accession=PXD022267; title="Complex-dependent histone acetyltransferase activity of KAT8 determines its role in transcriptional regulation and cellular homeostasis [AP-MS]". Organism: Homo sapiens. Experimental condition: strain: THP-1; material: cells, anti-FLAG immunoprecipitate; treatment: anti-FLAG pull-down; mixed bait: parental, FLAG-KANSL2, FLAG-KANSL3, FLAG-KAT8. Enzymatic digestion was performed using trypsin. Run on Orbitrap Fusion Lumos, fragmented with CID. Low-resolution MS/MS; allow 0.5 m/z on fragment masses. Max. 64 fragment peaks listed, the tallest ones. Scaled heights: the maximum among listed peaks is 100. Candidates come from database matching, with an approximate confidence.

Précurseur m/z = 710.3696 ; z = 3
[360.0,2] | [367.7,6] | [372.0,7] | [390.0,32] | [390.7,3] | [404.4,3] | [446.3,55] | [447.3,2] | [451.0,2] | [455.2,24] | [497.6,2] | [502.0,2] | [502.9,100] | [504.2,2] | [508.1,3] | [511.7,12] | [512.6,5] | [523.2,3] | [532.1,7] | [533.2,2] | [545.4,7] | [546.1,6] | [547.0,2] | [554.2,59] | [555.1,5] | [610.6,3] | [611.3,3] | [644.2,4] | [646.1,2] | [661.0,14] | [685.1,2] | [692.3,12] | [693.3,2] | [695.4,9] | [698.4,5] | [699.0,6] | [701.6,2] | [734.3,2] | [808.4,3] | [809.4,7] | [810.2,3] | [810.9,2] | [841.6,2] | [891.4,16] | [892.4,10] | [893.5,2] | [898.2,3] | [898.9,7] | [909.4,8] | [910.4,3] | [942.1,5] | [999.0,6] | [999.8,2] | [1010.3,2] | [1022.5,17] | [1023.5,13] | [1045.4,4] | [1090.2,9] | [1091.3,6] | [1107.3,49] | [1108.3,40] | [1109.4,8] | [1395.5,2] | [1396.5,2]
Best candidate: (tmtpro)-NIYLTLPPNDHVNSNN (0.99)
Modified residues: a TMTpro tag on the N-terminus; Elemental formula: C87[13C]7H146N24[15N]2O30; Calculated mass: 2128.0874 Da; Share of listed intensity explained: 49%; Precursor neutral mass: 2128.087 Da; Order not shown by the fragments: N1-I2, P8-V12, N13-S14
Identified fragments: 455.2 = b5++, 511.7 = b6++, 532.1 = b2+, 533.2 = b2+ M+1, 554.2 = y10++, 610.6 = y11++, 661.0 = y12++, 695.4 = b3+, 808.4 = b4+, 841.6 = b12++, 891.4 = b5-H2O+, 892.4 = b5-H2O+ M+1, 909.4 = b5+, 910.4 = b5+ M+1, 942.1 = b14++, 999.0 = b15++, 1010.3 = y9+, 1022.5 = b6+, 1023.5 = b6+ M+1, 1090.2 = y10-NH3+, 1091.3 = y10-NH3+ M+1, 1107.3 = y10+, 1108.3 = y10+ M+1